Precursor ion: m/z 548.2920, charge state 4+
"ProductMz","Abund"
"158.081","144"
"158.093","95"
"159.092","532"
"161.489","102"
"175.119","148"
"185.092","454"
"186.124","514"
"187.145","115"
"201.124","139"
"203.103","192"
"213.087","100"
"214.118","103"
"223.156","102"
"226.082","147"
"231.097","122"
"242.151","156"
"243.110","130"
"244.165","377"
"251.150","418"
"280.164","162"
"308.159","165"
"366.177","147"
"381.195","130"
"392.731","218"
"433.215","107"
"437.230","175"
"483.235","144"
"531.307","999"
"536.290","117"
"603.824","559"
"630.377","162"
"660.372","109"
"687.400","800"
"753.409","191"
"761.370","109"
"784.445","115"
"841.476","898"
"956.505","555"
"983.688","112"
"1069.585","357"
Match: ETLQNVWIHLDGPGVMRPK
Probability correct: 0.99
Mods: none | Chemical formula: C98H156N28O27S | Calculated mass: 2189.1415 Da | Cleavages seen: 12 of 18 | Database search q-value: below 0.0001 | From protein: Coagulation factor XIII A chain (F13a1, Q8BH61) | Location: 659-677 | Protein's organism: Mus musculus | Neutral mass: 2189.139 Da
Fragment assignments: 159.09 [Imm-W], 186.12 [internal NV-CO], 203.10 [a2], 213.09 [b2-H2O], 214.12 [internal NV], 223.16 [internal IH-CO], 231.10 [b2], 242.15 [internal LQ], 243.11 [internal QN], 244.17 [y2], 251.15 [internal IH], 366.18 [internal HLD], 392.73 [y7^2], 437.23 [internal WIH], 531.31 [y4], 603.82 [y11^2], 630.38 [y5], 660.37 [y12^2], 687.40 [y6], 753.41 [y13^2], 784.45 [y7], 841.48 [y8], 956.51 [y9], 1069.59 [y10]

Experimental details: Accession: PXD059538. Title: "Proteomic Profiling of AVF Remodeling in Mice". Sample origin: Mus musculus. Peptides were produced with trypsin as the protease. MS instrument: Q Exactive HF.